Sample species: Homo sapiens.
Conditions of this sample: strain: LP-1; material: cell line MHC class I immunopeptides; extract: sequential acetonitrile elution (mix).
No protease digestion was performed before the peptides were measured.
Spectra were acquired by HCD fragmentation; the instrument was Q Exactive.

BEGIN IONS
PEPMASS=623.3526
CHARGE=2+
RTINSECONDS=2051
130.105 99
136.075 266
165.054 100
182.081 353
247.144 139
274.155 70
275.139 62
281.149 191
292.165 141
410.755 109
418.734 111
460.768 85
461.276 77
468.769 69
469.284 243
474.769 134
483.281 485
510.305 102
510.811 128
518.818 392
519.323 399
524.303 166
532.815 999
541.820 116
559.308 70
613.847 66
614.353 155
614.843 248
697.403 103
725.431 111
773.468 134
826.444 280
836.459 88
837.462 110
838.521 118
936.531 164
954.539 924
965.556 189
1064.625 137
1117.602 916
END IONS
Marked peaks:
- 532.815: b8++
- 954.539: y7
- 1117.602: y8
- 483.281: b7++
- 182.081: y1
- 826.444: y6
- 136.075: imm. Y
- 614.843: prec-NH3++
- 281.149: y2
- 965.556: b7
- 524.303: b8-NH3++
- 936.531: y7-H2O
- 614.353: prec-H2O++
- 292.165: b2
- 1064.625: b8
- 474.769: b7-NH3++
- 697.403: y5
- 559.308: y8++
- 274.155: b2-H2O
- 468.769: y7-H2O++
- 275.139: b2-NH3
Assignment: KYKERFLVY
Reliability: high, 99%
Alternative assignments: -
PTMs: none
Calculated monoisotopic mass: 1244.6917 Da
Error: -0.9 ppm
Share of listed intensity explained: 69%
Backbone bonds with an ion: 6 of 8
Protein match: Proto-oncogene vav (VAV1, P15498)
Organism: Homo sapiens
Observed mass: 1244.691 Da
Order taken from the database: R5-L7